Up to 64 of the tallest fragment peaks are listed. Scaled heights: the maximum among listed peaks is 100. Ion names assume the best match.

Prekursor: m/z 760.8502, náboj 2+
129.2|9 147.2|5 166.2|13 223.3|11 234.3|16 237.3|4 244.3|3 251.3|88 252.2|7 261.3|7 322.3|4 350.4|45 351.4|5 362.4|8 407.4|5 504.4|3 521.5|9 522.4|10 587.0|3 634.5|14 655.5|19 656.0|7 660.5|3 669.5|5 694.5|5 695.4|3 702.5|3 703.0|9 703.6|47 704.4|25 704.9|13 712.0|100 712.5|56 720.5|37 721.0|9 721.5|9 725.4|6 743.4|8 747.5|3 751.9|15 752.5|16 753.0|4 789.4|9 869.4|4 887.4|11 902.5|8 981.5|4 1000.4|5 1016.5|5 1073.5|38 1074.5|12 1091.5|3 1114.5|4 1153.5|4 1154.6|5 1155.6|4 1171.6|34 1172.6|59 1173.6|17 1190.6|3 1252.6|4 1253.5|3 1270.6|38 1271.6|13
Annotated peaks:
ion	m/z
y1	147.2
y2	261.3
y3	362.4
y4	522.4
y6	720.5
y7	887.4
y8	1000.4
y9	1114.5
y10	1171.6
y11	1270.6
b2	251.3
b3	350.4
b4	407.4
b5	521.5
b6	634.5
y1-H2O	129.2
y2-NH3	244.3
y6-H2O	702.5
y7-H3PO4	789.4
y7-H2O	869.4
y8-H3PO4	902.5
y9-H3PO4	1016.5
y10-H3PO4	1073.5
y10-H2O	1153.5
y10-NH3	1154.6
y11-H3PO4	1172.6
y11-H2O	1252.6
y12-H3PO4^2	655.5
b2-NH3	234.3
b7-H3PO4	703.6
b9-H2O	981.5
a2	223.3
a3	322.3
prec-H3PO4^2	712.0
prec-H2O^2	751.9
b3 13C	351.4
b7-H3PO4 13C	704.4
y10-H3PO4 13C	1074.5
y10-NH3 13C	1155.6
y11-H3PO4 13C	1173.6
y11-H2O 13C	1253.5
y11 13C	1271.6
Possible peptides: {"LHVGNIS[Phospho]PTC[Carbamidomethyl]TNK": "almost certain"}
Modifications: phosphorylation on S7 and carbamidomethylation on C10
Formula: C60H102N19O23PS
Theoretical neutral mass: 1519.6854 Da
Species: Homo sapiens
Order taken from the database: L1-H2, P8-T9

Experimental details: Biological source: Homo sapiens. The digest was prepared with trypsin. The instrument was Orbitrap Fusion Lumos, and the fragmentation method was HCD. Fragment tolerance: 0.5 m/z.